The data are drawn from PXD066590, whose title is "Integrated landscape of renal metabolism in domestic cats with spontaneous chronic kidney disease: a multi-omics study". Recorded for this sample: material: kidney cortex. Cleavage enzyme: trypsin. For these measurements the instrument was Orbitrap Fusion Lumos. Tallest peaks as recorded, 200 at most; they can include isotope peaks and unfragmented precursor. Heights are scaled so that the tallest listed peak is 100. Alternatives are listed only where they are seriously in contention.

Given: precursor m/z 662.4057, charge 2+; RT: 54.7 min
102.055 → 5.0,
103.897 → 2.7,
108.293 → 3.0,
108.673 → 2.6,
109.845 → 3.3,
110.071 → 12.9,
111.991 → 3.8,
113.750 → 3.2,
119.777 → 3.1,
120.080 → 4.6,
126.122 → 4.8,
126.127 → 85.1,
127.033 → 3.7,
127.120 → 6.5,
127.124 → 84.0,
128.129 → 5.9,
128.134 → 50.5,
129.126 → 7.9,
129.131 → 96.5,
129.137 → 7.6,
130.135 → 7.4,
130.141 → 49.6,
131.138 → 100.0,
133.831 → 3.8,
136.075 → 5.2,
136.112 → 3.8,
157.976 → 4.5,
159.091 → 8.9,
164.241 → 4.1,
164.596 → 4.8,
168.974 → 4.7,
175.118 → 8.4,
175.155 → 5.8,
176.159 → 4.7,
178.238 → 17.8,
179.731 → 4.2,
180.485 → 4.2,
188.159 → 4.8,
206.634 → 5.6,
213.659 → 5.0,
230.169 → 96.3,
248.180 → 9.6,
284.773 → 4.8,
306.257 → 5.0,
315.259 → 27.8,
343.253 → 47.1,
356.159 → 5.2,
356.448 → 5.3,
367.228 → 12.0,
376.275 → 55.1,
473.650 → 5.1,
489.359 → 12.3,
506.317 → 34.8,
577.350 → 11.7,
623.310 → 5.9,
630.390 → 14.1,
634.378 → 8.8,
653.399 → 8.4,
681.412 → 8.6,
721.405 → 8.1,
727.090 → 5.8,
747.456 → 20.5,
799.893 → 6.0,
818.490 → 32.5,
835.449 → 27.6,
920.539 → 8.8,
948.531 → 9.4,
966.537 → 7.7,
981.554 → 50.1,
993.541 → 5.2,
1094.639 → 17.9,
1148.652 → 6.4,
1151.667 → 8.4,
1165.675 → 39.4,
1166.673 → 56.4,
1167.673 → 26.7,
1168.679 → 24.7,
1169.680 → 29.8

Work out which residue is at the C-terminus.
Lysine, K.

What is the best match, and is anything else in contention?
(tmt)-LYAGSNIK(tmt)
Conf.: confident

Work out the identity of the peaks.
y1 at 376.28, y2 at 489.36, y5 at 747.46, y6 at 818.49, y7 at 981.55, b1 at 343.25, b2 at 506.32, b3 at 577.35, b4 at 634.38, b5 at 721.41, b6 at 835.45, b7 at 948.53, a1 at 315.26, a7 at 920.54, prec-H2O++ at 653.40, imm Y at 136.08, tag ion at 230.17, tag reporter at 126.12, tag reporter at 126.13, tag reporter at 127.12, tag reporter at 127.12, tag reporter at 128.13, tag reporter at 128.13, tag reporter at 129.13, tag reporter at 129.13, tag reporter at 129.14, tag reporter at 130.14, tag reporter at 130.14, tag reporter at 131.14